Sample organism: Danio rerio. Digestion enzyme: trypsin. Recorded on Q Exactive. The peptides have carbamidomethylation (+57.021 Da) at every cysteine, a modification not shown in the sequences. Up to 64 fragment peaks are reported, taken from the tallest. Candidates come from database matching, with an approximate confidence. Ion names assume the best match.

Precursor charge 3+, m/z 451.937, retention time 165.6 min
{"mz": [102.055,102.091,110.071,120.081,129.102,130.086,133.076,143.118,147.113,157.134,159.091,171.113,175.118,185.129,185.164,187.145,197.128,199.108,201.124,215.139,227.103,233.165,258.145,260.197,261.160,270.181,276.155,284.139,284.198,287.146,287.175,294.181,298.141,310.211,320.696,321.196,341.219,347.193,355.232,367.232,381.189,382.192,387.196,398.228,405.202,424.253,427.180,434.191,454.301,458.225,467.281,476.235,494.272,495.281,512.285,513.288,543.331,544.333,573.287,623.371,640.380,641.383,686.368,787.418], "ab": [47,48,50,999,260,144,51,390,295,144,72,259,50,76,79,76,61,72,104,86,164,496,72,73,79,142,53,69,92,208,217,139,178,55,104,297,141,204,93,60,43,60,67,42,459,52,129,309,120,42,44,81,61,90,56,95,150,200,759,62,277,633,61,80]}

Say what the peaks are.
y5: 573.287
a2: 143.118
y1: 147.113
y1-H2O: 129.102
b2: 171.113
y5 2+: 287.146
y3: 347.193
PEA internal: 298.141
y1-NH3: 130.086
b3: 270.181
b4: 341.219
PEAE internal: 427.180
b5: 454.301
VAL internal: 284.198
y4: 476.235
y7: 787.418
y2-H2O: 258.145
y6: 686.368
y2: 276.155
imm(E): 102.055
y4-H2O: 458.225

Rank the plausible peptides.
AVVALLTIPEAEK (99%)

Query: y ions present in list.
y1, y2, y3, y4, y5, y6 and y7.

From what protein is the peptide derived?
Cullin-associated NEDD8-dissociated protein 1 (cand1, Q802V5), residues 1179 to 1191.

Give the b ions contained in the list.
b2, b3, b4 and b5.